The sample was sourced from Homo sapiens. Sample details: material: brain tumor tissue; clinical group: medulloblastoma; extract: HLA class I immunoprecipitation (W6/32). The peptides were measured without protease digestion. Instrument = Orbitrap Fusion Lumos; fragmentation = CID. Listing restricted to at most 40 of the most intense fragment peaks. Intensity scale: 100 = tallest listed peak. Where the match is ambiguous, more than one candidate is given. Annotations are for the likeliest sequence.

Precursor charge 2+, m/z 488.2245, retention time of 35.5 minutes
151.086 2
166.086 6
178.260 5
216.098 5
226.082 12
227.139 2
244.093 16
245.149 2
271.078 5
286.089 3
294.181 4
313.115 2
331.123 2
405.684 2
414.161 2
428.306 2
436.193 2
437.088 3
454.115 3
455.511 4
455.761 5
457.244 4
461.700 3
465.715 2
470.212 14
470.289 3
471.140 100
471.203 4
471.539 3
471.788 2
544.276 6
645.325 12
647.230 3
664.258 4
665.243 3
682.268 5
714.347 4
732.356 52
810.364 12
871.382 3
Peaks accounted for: 166.086: y1 | 216.098: a2 | 226.082: b2-H2O | 244.093: b2 | 294.181: y2 | 313.115: b3-H2O | 331.123: b3 | 405.684: b7 2+ | 414.161: b4-H2O | 457.244: y3 | 544.276: y4 | 645.325: y5 | 664.258: b6-H2O | 665.243: b6-NH3 | 682.268: b6 | 714.347: y6-H2O | 732.356: y6 | 810.364: b7
Likeliest peptide: NESTSYKF
P(correct): 99%
Modified residues: none
Error: -0.1 ppm
Share of listed intensity explained: 47%
Bond coverage: 6 of 7
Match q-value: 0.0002
From protein: Fibronectin type-III domain-containing protein 3A (FNDC3A, Q9Y2H6)
Position in protein: 1014-1021
Organism: Homo sapiens